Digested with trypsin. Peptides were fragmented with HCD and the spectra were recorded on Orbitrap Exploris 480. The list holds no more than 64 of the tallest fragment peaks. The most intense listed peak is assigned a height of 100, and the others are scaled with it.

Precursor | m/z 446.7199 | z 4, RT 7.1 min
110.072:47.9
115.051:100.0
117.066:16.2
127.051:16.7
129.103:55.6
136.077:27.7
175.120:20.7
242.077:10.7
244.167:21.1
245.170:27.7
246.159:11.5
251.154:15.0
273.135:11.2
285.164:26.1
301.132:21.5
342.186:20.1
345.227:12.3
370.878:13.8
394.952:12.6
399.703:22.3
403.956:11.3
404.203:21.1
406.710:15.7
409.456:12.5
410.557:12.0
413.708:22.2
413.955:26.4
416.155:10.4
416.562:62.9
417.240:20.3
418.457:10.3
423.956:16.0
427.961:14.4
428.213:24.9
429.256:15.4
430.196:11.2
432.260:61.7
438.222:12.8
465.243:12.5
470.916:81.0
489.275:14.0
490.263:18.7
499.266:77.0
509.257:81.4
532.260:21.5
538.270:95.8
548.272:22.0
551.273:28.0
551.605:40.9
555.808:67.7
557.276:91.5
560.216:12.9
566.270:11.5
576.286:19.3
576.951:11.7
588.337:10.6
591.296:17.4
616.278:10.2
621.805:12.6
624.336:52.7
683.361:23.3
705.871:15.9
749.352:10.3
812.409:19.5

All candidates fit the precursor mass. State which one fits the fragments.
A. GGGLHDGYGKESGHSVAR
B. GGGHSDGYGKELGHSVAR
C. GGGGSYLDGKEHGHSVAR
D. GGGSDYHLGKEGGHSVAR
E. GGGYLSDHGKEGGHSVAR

D, i.e. GGGSDYHLGKEGGHSVAR. The b and y ions that match come to 9 for A, 9 for B, 9 for C, 21 for D and 14 for E.

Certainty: 0.99
Annotation:
115.051 → b2
538.270 → y15+++
557.276 → y16+++
509.257 → y14+++
470.916 → y13+++
499.266 → y10++
555.808 → y11++
416.562 → y12+++
432.260 → y4
624.336 → y12++
110.072 → Imm-H
136.077 → Imm-Y
285.164 → y5++
683.361 → y7
301.132 → internal YH
404.203 → y15++++ isotope
175.120 → y1
342.186 → y7++
812.409 → y8
576.286 → y17+++
490.263 → y10-H2O++
705.871 → y13++
406.710 → y8++
251.154 → internal HL
370.878 → y11+++
345.227 → y3
246.159 → y2
403.956 → y15++++
273.135 → internal YH-CO